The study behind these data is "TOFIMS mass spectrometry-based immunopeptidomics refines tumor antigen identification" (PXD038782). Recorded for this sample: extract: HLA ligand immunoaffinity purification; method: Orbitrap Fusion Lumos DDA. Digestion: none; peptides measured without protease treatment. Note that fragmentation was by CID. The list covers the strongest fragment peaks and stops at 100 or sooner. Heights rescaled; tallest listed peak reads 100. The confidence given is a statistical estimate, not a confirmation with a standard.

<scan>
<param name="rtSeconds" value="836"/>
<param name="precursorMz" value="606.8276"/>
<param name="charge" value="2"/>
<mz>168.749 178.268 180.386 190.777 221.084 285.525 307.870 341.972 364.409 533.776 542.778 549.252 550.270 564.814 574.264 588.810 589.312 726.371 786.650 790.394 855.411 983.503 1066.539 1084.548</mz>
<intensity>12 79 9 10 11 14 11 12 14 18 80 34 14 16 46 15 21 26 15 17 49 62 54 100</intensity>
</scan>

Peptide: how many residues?
It has 10 residues.

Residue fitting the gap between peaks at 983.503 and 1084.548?
The spacing of 101.045 matches threonine (T), whose residue mass is 101.048.

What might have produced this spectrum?
KTKESSEYLK
Posterior probability: 0.99

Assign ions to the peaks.
533.78  b(9)++
542.78  y(9)++
726.37  y(6)
790.39  b(7)
855.41  y(7)
983.50  y(8)
1066.54  b(9)
1084.55  y(9)

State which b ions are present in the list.
b7 and b9.

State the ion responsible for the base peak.
That's y(9) at m/z 1084.548, in other words the last 9 residues (TKESSEYLK), charge 1+.

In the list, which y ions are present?
y6, y7, y8 and y9.

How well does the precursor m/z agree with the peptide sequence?
That is an error of +0.7 ppm, since the calculated m/z is 606.8272.